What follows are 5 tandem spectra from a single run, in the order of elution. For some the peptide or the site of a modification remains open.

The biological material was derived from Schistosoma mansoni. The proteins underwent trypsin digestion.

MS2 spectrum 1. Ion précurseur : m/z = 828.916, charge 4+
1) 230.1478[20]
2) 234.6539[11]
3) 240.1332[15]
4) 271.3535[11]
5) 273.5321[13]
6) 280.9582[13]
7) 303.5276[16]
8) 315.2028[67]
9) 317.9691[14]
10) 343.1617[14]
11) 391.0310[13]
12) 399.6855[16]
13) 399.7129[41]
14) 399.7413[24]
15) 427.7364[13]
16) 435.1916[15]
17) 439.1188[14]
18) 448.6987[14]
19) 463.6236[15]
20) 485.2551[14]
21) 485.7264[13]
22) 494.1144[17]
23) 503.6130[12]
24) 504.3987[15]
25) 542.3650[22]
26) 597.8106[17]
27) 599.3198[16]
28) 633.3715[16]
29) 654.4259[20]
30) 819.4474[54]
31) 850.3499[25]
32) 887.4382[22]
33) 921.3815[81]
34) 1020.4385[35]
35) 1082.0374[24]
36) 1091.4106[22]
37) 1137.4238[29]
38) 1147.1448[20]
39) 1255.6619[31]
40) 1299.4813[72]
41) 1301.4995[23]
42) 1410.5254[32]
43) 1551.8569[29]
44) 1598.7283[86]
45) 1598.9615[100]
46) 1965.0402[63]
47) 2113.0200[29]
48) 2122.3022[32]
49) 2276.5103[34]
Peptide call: LSSM(ox)PSAC(cam)AVVSAAPSSAAPAKTEAPQ(deam)ADVKPAK (0.75)
Fragment assignments:
1) 230.1478[20] ?
2) 234.6539[11] ?
3) 240.1332[15] AAP internal
4) 271.3535[11] ?
5) 273.5321[13] ?
6) 280.9582[13] ?
7) 303.5276[16] ?
8) 315.2028[67] y3
9) 317.9691[14] ?
10) 343.1617[14] APSS internal
11) 391.0310[13] ?
12) 399.6855[16] ?
13) 399.7129[41] ?
14) 399.7413[24] ?
15) 427.7364[13] ?
16) 435.1916[15] b4
17) 439.1188[14] ?
18) 448.6987[14] ?
19) 463.6236[15] ?
20) 485.2551[14] ?
21) 485.7264[13] ?
22) 494.1144[17] ?
23) 503.6130[12] ?
24) 504.3987[15] ?
25) 542.3650[22] y5
26) 597.8106[17] ?
27) 599.3198[16] ?
28) 633.3715[16] ?
29) 654.4259[20] ?
30) 819.4474[54] ?
31) 850.3499[25] b8
32) 887.4382[22] ?
33) 921.3815[81] b9
34) 1020.4385[35] b10
35) 1082.0374[24] ?
36) 1091.4106[22] ?
37) 1137.4238[29] ?
38) 1147.1448[20] ?
39) 1255.6619[31] y12
40) 1299.4813[72] ?
41) 1301.4995[23] ?
42) 1410.5254[32] ?
43) 1551.8569[29] y15
44) 1598.7283[86] ?
45) 1598.9615[100] ?
46) 1965.0402[63] y20
47) 2113.0200[29] ?
48) 2122.3022[32] ?
49) 2276.5103[34] ?

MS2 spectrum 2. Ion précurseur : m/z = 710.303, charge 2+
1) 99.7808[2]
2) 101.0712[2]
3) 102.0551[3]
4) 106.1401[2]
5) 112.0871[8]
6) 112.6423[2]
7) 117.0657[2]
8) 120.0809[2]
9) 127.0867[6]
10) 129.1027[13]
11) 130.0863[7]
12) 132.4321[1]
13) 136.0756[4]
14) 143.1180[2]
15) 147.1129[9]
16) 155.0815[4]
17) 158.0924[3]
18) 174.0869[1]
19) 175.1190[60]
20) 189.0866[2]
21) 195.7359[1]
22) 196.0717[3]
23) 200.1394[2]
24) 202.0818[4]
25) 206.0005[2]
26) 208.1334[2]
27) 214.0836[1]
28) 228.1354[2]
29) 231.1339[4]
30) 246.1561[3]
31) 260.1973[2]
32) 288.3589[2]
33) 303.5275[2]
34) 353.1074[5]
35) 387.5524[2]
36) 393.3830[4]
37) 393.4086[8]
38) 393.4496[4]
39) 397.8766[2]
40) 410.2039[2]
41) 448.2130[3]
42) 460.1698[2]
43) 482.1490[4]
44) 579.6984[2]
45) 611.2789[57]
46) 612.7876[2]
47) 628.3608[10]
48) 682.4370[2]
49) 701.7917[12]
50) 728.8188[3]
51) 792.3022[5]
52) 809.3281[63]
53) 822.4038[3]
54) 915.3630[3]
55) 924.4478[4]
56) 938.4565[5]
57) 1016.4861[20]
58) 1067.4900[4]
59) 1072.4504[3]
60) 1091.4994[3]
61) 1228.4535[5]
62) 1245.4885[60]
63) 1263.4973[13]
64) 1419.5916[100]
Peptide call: NSEEVIDYTGDR with a sodium ion in place of a proton (+21.982 Da) (unlocalised) (0.90)
Fragment assignments:
1) 99.7808[2] ?
2) 101.0712[2] ?
3) 102.0551[3] imm. E
4) 106.1401[2] ?
5) 112.0871[8] imm. R-NH3
6) 112.6423[2] ?
7) 117.0657[2] ?
8) 120.0809[2] ?
9) 127.0867[6] ?
10) 129.1027[13] ?
11) 130.0863[7] ?
12) 132.4321[1] ?
13) 136.0756[4] imm. Y
14) 143.1180[2] ?
15) 147.1129[9] ?
16) 155.0815[4] ?
17) 158.0924[3] y1-NH3
18) 174.0869[1] a2
19) 175.1190[60] y1
20) 189.0866[2] ?
21) 195.7359[1] ?
22) 196.0717[3] ?
23) 200.1394[2] ?
24) 202.0818[4] b2
25) 206.0005[2] ?
26) 208.1334[2] ?
27) 214.0836[1] ?
28) 228.1354[2] ?
29) 231.1339[4] ?
30) 246.1561[3] ?
31) 260.1973[2] ?
32) 288.3589[2] ?
33) 303.5275[2] ?
34) 353.1074[5] b3
35) 387.5524[2] ?
36) 393.3830[4] ?
37) 393.4086[8] ?
38) 393.4496[4] ?
39) 397.8766[2] ?
40) 410.2039[2] ?
41) 448.2130[3] y4
42) 460.1698[2] ?
43) 482.1490[4] b4
44) 579.6984[2] ?
45) 611.2789[57] y5
46) 612.7876[2] ?
47) 628.3608[10] ?
48) 682.4370[2] ?
49) 701.7917[12] parent-NH3++
50) 728.8188[3] ?
51) 792.3022[5] b7-NH3
52) 809.3281[63] b7
53) 822.4038[3] ?
54) 915.3630[3] ?
55) 924.4478[4] ?
56) 938.4565[5] y8
57) 1016.4861[20] ?
58) 1067.4900[4] y9
59) 1072.4504[3] ?
60) 1091.4994[3] ?
61) 1228.4535[5] b11-NH3
62) 1245.4885[60] b11
63) 1263.4973[13] ?
64) 1419.5916[100] parent

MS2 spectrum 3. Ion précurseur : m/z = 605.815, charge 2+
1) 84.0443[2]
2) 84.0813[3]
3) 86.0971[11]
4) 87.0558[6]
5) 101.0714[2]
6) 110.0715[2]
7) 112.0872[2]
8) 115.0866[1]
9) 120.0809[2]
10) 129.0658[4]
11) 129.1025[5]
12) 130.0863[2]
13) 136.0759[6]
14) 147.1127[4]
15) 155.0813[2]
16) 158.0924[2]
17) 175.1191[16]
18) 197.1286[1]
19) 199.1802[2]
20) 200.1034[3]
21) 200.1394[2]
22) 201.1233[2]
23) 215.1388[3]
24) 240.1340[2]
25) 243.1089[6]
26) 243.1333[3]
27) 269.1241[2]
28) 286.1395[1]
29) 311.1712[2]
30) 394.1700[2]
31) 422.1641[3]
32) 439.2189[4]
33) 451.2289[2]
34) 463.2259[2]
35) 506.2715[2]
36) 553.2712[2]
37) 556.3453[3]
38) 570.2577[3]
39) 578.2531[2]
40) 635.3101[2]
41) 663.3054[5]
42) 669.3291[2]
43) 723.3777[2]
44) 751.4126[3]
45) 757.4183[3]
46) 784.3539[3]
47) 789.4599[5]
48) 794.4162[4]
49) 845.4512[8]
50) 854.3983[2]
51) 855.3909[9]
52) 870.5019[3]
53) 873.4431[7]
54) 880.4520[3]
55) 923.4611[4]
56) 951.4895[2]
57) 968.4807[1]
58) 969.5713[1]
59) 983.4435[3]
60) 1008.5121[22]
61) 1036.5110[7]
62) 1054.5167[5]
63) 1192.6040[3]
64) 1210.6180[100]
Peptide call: AGAAEAGLPLYR plus a sodium ion in place of a proton (+21.982 Da), site not determined (0.90)
Protein match: Enolase (ENO, Q27877)
Fragment assignments:
1) 84.0443[2] ?
2) 84.0813[3] ?
3) 86.0971[11] imm. L/I
4) 87.0558[6] ?
5) 101.0714[2] a2
6) 110.0715[2] ?
7) 112.0872[2] imm. R-NH3
8) 115.0866[1] ?
9) 120.0809[2] ?
10) 129.0658[4] b2
11) 129.1025[5] ?
12) 130.0863[2] ?
13) 136.0759[6] imm. Y
14) 147.1127[4] ?
15) 155.0813[2] ?
16) 158.0924[2] y1-NH3
17) 175.1191[16] y1
18) 197.1286[1] ?
19) 199.1802[2] ?
20) 200.1034[3] b3
21) 200.1394[2] ?
22) 201.1233[2] ?
23) 215.1388[3] ?
24) 240.1340[2] ?
25) 243.1089[6] ?
26) 243.1333[3] ?
27) 269.1241[2] ?
28) 286.1395[1] ?
29) 311.1712[2] ?
30) 394.1700[2] a5
31) 422.1641[3] b5
32) 439.2189[4] ?
33) 451.2289[2] ?
34) 463.2259[2] ?
35) 506.2715[2] y9++
36) 553.2712[2] ?
37) 556.3453[3] ?
38) 570.2577[3] ?
39) 578.2531[2] ?
40) 635.3101[2] a8
41) 663.3054[5] b8
42) 669.3291[2] ?
43) 723.3777[2] ?
44) 751.4126[3] ?
45) 757.4183[3] ?
46) 784.3539[3] ?
47) 789.4599[5] y7
48) 794.4162[4] ?
49) 845.4512[8] a10
50) 854.3983[2] ?
51) 855.3909[9] ?
52) 870.5019[3] ?
53) 873.4431[7] b10
54) 880.4520[3] ?
55) 923.4611[4] y8-NH3
56) 951.4895[2] ?
57) 968.4807[1] ?
58) 969.5713[1] ?
59) 983.4435[3] ?
60) 1008.5121[22] a11
61) 1036.5110[7] b11
62) 1054.5167[5] ?
63) 1192.6040[3] ?
64) 1210.6180[100] parent

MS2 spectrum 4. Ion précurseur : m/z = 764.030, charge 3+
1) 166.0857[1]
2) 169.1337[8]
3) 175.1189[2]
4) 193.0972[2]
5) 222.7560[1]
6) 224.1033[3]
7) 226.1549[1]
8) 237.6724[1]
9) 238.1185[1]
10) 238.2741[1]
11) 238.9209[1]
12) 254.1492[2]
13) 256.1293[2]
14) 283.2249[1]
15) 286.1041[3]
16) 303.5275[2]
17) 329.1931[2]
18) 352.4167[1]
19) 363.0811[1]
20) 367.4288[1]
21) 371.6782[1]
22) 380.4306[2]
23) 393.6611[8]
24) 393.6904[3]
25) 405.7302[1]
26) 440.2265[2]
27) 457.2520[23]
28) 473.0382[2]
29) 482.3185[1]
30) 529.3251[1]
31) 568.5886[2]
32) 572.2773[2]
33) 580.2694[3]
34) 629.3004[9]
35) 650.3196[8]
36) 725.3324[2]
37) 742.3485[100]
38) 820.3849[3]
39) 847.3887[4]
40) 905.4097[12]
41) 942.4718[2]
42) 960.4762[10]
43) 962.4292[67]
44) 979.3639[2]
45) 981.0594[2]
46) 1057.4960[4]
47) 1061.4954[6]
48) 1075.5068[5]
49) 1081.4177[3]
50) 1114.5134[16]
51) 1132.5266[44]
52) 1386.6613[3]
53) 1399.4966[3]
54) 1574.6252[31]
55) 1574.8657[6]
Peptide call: GPTGPP(ox)GPP(ox)GLDGPVGYP(ox)GDQGPR (0.65)
Fragment assignments:
1) 166.0857[1] ?
2) 169.1337[8] ?
3) 175.1189[2] y1
4) 193.0972[2] ?
5) 222.7560[1] ?
6) 224.1033[3] ?
7) 226.1549[1] ?
8) 237.6724[1] ?
9) 238.1185[1] b3-H2O
10) 238.2741[1] ?
11) 238.9209[1] ?
12) 254.1492[2] GPV internal
13) 256.1293[2] b3
14) 283.2249[1] ?
15) 286.1041[3] P(ox)GD internal
16) 303.5275[2] ?
17) 329.1931[2] y3
18) 352.4167[1] ?
19) 363.0811[1] ?
20) 367.4288[1] ?
21) 371.6782[1] y7++
22) 380.4306[2] ?
23) 393.6611[8] ?
24) 393.6904[3] ?
25) 405.7302[1] ?
26) 440.2265[2] y4-NH3
27) 457.2520[23] y4
28) 473.0382[2] ?
29) 482.3185[1] ?
30) 529.3251[1] ?
31) 568.5886[2] ?
32) 572.2773[2] y5
33) 580.2694[3] b7
34) 629.3004[9] y6
35) 650.3196[8] ?
36) 725.3324[2] ?
37) 742.3485[100] y7
38) 820.3849[3] ?
39) 847.3887[4] b10
40) 905.4097[12] y8
41) 942.4718[2] b11-H2O
42) 960.4762[10] b11
43) 962.4292[67] y9
44) 979.3639[2] ?
45) 981.0594[2] ?
46) 1057.4960[4] b12-H2O
47) 1061.4954[6] y10
48) 1075.5068[5] b12
49) 1081.4177[3] ?
50) 1114.5134[16] b13-H2O
51) 1132.5266[44] b13
52) 1386.6613[3] ?
53) 1399.4966[3] ?
54) 1574.6252[31] ?
55) 1574.8657[6] ?

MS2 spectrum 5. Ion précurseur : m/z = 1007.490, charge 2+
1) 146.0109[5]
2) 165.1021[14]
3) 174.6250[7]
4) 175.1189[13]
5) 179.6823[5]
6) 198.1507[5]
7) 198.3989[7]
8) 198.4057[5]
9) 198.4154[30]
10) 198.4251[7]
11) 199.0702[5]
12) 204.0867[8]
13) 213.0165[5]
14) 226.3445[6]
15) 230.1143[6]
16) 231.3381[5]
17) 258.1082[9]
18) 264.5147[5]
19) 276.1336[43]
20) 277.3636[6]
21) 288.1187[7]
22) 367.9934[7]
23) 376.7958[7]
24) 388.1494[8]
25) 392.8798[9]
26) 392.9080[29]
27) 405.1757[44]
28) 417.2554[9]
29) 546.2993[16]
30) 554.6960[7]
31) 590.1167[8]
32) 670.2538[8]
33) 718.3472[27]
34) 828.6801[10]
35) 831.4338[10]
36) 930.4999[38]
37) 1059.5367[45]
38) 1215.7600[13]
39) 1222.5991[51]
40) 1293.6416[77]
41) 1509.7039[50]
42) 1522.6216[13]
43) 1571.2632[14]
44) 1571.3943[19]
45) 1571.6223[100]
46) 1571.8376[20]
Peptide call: FQEVSEAYEVLGDENKR with an M+1 precursor (0.90)
Fragment assignments:
1) 146.0109[5] ?
2) 165.1021[14] ?
3) 174.6250[7] ?
4) 175.1189[13] y1
5) 179.6823[5] ?
6) 198.1507[5] ?
7) 198.3989[7] ?
8) 198.4057[5] ?
9) 198.4154[30] ?
10) 198.4251[7] ?
11) 199.0702[5] ?
12) 204.0867[8] ?
13) 213.0165[5] ?
14) 226.3445[6] ?
15) 230.1143[6] QE-CO internal
16) 231.3381[5] ?
17) 258.1082[9] QE internal
18) 264.5147[5] ?
19) 276.1336[43] b2
20) 277.3636[6] ?
21) 288.1187[7] SEA internal
22) 367.9934[7] ?
23) 376.7958[7] ?
24) 388.1494[8] b3-NH3
25) 392.8798[9] ?
26) 392.9080[29] ?
27) 405.1757[44] b3
28) 417.2554[9] y3
29) 546.2993[16] y4
30) 554.6960[7] ?
31) 590.1167[8] ?
32) 670.2538[8] ?
33) 718.3472[27] y6
34) 828.6801[10] ?
35) 831.4338[10] y7
36) 930.4999[38] y8
37) 1059.5367[45] y9
38) 1215.7600[13] ?
39) 1222.5991[51] y10
40) 1293.6416[77] y11
41) 1509.7039[50] y13
42) 1522.6216[13] ?
43) 1571.2632[14] ?
44) 1571.3943[19] ?
45) 1571.6223[100] ?
46) 1571.8376[20] ?